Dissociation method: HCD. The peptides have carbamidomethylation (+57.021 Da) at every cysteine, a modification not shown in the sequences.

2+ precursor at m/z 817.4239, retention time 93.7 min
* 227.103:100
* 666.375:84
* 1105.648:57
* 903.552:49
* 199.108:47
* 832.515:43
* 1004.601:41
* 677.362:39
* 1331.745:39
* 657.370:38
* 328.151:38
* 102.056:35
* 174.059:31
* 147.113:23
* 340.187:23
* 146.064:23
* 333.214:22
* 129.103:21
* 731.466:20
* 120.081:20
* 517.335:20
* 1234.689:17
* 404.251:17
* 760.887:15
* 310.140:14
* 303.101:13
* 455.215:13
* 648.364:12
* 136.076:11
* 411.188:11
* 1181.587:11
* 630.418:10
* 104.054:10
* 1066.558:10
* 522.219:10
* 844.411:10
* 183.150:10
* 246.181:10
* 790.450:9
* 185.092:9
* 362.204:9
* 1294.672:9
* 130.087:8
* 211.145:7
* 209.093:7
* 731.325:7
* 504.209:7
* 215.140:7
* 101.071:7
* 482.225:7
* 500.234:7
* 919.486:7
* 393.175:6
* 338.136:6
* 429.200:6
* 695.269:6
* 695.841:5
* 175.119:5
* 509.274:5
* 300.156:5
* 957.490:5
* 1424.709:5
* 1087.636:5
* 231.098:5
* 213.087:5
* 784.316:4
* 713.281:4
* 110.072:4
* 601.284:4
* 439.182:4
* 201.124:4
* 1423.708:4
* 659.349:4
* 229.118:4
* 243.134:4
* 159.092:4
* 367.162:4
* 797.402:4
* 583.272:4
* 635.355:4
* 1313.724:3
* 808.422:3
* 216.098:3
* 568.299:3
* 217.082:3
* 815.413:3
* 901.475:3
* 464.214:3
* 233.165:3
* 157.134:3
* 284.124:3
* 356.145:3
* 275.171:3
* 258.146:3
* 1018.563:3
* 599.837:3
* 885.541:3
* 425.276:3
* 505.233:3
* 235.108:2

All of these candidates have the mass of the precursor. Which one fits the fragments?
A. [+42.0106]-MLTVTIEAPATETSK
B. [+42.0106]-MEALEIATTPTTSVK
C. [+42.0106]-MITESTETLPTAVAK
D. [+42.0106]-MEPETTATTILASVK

Choice D, [+42.0106]-MEPETTATTILASVK.

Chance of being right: 0.99
Peak assignments:
- 147.113: y1
- 246.181: y2
- 333.214: y3
- 404.251: y4
- 517.335: y5
- 630.418: y6
- 731.466: y7
- 832.515: y8
- 903.552: y9
- 1004.601: y10
- 1105.648: y11
- 1234.689: y12
- 1331.745: y13
- 666.375: y13²⁺
- 174.059: b1
- 303.101: b2
- 129.103: y1-H2O
- 130.087: y1-NH3
- 885.541: y9-H2O
- 1087.636: y11-H2O
- 1313.724: y13-H2O
- 657.370: y13-H2O²⁺
- 713.281: b6-H2O
- 784.316: b7-H2O
- 146.064: a1
- 808.422: p-H2O²⁺
- 199.108: internal EP-CO
- 209.093: internal EP-H2O
- 213.087: internal ET-H2O
- 215.140: internal TI
- 227.103: internal EP
- 231.098: internal ET
- 258.146: internal ASV
- 310.140: internal PET-H2O
- 328.151: internal PET
- 338.136: internal EPE-H2O
- 356.145: internal EPE
- 429.200: internal PETT
- 500.234: internal PETTA
- 601.284: internal PETTAT
- 102.056: imm. E
- 104.054: imm. M